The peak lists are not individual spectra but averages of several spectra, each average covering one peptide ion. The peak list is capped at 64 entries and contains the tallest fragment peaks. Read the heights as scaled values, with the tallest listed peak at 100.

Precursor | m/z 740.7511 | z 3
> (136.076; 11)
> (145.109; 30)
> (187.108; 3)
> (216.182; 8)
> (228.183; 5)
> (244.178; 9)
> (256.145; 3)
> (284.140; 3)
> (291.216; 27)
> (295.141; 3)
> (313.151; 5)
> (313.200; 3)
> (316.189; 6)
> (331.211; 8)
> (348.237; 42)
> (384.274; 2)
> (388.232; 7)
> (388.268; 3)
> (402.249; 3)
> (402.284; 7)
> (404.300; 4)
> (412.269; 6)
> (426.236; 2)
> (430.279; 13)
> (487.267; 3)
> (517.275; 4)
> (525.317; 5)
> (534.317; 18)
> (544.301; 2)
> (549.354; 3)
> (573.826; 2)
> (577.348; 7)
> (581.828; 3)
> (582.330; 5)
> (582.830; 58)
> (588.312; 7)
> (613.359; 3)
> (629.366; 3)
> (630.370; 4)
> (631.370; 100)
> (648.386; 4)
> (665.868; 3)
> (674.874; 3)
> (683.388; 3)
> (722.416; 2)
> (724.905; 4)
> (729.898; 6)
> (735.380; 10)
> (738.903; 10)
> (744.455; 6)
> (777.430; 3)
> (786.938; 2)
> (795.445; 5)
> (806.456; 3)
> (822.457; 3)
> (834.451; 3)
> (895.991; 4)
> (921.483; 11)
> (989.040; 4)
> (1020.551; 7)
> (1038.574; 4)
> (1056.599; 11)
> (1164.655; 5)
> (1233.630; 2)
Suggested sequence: [iTRAQ4plex]-VSVFAEK[iTRAQ4plex]DPSQIPWGK[iTRAQ4plex]
Estimated probability: 0.99
Close rivals: none
Formula: C95[13C]9H162N23[15N]3O27
Monoisotopic mass: 2219.2316 Da
Bond coverage: 14 of 15
Annotation:
> (136.076; 11) = n/a
> (145.109; 30) = intact tag
> (187.108; 3) = SV internal
> (216.182; 8) = a1
> (228.183; 5) = n/a
> (244.178; 9) = b1
> (256.145; 3) = PW-CO internal
> (284.140; 3) = PW internal
> (291.216; 27) = y1
> (295.141; 3) = PSQ-H2O internal
> (313.151; 5) = PSQ internal
> (313.200; 3) = b2-H2O
> (316.189; 6) = y4^2
> (331.211; 8) = b2
> (348.237; 42) = y2
> (384.274; 2) = n/a
> (388.232; 7) = K[iTRAQ4plex]D internal
> (388.268; 3) = n/a
> (402.249; 3) = EK[iTRAQ4plex] internal
> (402.284; 7) = a3
> (404.300; 4) = n/a
> (412.269; 6) = b3-H2O
> (426.236; 2) = PSQI internal
> (430.279; 13) = b3
> (487.267; 3) = n/a
> (517.275; 4) = EK[iTRAQ4plex]D internal
> (525.317; 5) = b7^2
> (534.317; 18) = y3
> (544.301; 2) = n/a
> (549.354; 3) = a4
> (573.826; 2) = b8-H2O^2
> (577.348; 7) = b4
> (581.828; 3) = n/a
> (582.330; 5) = n/a
> (582.830; 58) = b8^2
> (588.312; 7) = AEK[iTRAQ4plex]D internal
> (613.359; 3) = y4-H2O
> (629.366; 3) = n/a
> (630.370; 4) = b5-H2O
> (631.370; 100) = y4
> (648.386; 4) = b5
> (665.868; 3) = b10-H2O^2
> (674.874; 3) = b10^2
> (683.388; 3) = n/a
> (722.416; 2) = y10^2
> (724.905; 4) = n/a
> (729.898; 6) = b11-H2O^2
> (735.380; 10) = n/a
> (738.903; 10) = b11^2
> (744.455; 6) = y5
> (777.430; 3) = b6
> (786.938; 2) = y11^2
> (795.445; 5) = b12^2
> (806.456; 3) = n/a
> (822.457; 3) = y12^2
> (834.451; 3) = n/a
> (895.991; 4) = y13^2
> (921.483; 11) = n/a
> (989.040; 4) = y15^2
> (1020.551; 7) = n/a
> (1038.574; 4) = n/a
> (1056.599; 11) = y8
> (1164.655; 5) = b8
> (1233.630; 2) = n/a

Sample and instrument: The sample originates from Plasmodium falciparum. Precursor fragmentation: HCD.